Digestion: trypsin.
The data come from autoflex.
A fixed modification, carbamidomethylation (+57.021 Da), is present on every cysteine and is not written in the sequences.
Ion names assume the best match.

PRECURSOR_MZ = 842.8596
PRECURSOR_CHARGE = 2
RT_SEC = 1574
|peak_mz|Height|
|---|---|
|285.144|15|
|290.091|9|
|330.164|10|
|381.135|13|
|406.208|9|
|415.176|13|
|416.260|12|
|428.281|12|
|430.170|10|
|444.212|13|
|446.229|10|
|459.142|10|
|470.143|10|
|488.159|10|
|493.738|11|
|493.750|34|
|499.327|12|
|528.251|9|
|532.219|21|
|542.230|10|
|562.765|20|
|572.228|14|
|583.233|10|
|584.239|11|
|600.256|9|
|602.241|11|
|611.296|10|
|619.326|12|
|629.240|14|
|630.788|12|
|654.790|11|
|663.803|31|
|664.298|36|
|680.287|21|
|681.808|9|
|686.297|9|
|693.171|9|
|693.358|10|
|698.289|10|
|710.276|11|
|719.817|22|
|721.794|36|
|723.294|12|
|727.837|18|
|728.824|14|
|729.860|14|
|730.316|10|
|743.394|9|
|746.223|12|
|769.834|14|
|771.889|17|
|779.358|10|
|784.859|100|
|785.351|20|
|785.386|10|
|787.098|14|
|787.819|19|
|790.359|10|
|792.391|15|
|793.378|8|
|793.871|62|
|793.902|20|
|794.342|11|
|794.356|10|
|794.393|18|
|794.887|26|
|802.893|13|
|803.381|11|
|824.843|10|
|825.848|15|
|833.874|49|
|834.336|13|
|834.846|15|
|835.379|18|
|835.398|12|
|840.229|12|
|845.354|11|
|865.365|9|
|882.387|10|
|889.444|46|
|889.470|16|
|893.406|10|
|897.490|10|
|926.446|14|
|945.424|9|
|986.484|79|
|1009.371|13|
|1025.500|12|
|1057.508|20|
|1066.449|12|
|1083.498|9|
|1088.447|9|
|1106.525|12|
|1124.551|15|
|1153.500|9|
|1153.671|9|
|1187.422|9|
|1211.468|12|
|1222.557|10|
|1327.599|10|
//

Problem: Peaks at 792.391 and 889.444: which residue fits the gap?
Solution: Observed difference: 97.053. Matching residue: proline (P). Residue mass: 97.053.

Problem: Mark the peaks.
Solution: 330.164 [b3], 416.260 [y4], 493.750 [y10^2+], 528.251 [y11-H3PO4^2+], 532.219 [b5], 698.289 [b7-H3PO4], 721.794 [y14^2+], 792.391 [y8], 793.871 [p-H3PO4^2+], 834.336 [p-NH3^2+], 882.387 [b9-H3PO4], 889.444 [y9], 986.484 [y10], 1153.500 [y11]

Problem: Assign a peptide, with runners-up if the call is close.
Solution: LESDSS(ph)PPSSSDAGLR [0.95]

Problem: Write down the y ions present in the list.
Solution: y4, y8, y9, y10, y11 and y14.

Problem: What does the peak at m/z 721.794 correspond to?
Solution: m/z 721.794 is due to y14^2+, that is, the last 14 residues (SDSSPPSSSDAGLR), charge 2+.

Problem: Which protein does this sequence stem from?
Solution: TBC1 domain family member 16 (TBC1D16, Q8TBP0), residues 255 to 270.

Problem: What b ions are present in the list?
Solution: b3 and b5.